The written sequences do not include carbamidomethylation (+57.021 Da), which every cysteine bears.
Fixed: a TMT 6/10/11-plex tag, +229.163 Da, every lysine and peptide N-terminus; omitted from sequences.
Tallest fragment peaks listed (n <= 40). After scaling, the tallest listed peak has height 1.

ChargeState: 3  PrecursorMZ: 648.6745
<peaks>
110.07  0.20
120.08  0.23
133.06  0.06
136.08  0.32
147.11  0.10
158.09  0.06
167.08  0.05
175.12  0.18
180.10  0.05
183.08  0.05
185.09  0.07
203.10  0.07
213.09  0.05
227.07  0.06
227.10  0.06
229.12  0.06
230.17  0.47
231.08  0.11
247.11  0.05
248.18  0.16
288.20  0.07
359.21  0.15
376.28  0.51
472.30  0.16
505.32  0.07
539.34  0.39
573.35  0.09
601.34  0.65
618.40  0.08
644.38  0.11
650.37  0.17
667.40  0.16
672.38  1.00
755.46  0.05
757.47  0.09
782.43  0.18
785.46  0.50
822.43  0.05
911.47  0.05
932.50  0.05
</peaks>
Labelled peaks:
m/z 136.08: imm(Y)
m/z 230.17: whole tag
m/z 359.21: b1
m/z 376.28: y1
m/z 472.30: b2
m/z 539.34: y2
m/z 573.35: a3
m/z 601.34: b3
m/z 644.38: a4
m/z 650.37: y3-NH3
m/z 667.40: y3
m/z 672.38: b4
m/z 757.47: a5
m/z 782.43: y4
m/z 785.46: b5
m/z 911.47: y5
m/z 932.50: b6
ID: ELEALM(+15.99)TEDQYK (prob. 0.99)
Modified residues: oxidation on M6
Molecular formula: C79[13C]8H140N16[15N]2O29S
Share of listed intensity explained: 72%
Backbone bonds with an ion: 11 of 11
Source protein: Glycine cleavage system H protein, mitochondrial (ppl, Q9U616)
Precursor neutral mass: 1943.002 Da
Residues whose order the peaks leave open: none

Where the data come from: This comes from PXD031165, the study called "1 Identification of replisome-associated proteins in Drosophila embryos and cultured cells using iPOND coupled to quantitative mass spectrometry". The sample was obtained from Drosophila melanogaster. Recorded for this sample: extract: iPOND streptavidin pull-down of EdU-labelled nascent chromatin; multiplexed conditions: EdU pulse and thymidine chase replicates. The digesting enzyme was trypsin. Fragment ions were generated by HCD.